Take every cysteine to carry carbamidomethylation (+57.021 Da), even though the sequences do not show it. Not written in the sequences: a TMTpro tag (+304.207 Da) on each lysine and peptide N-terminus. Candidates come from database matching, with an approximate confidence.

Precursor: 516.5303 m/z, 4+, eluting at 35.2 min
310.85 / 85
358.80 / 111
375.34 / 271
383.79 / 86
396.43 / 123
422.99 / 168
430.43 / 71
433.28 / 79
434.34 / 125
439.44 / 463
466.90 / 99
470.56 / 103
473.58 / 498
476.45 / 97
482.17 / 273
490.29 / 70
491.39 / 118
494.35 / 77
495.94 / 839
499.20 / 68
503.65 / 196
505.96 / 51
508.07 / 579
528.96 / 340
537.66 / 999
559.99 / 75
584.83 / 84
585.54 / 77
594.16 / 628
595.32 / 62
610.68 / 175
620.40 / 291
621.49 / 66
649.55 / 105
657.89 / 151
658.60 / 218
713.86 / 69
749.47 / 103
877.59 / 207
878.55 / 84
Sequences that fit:
  EGEEQLQTQHQK [confident]
PTMs: only the fixed ones; Molecular formula: C75[13C]14H145N21[15N]4O30; Calculated mass: 2062.0940 Da; Intensity explained: 60%; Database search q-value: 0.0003; From protein: DNA-directed RNA polymerase II subunit RPB2 (Polr2b, Q8CFI7); Residues: 135-146; Taxon: Mus musculus; Observed mass: 2062.092 Da; Residues whose order the peaks leave open: Q9-K12
Ions assigned: y6²⁺ = 537.66; b6²⁺ = 495.94; y7²⁺ = 594.16; y5²⁺ = 473.58; b3 = 620.40; y9³⁺ = 482.17; b5 = 877.59; b8²⁺ = 610.68; y4²⁺ = 422.99; y8²⁺ = 657.89; b1 = 434.34; y7³⁺ = 396.43; b2 = 491.39; y3²⁺ or y6³⁺ = 358.80; b4 = 749.47; b5+i = 878.55; b7²⁺ = 559.99; b3+i = 621.49

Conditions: Sample source (organism): Mus musculus. Proteolytic enzyme: trypsin. The measurements used Orbitrap Eclipse as the mass spectrometer and CID for fragmentation. MS2 resolution: low (0.5 m/z tolerance).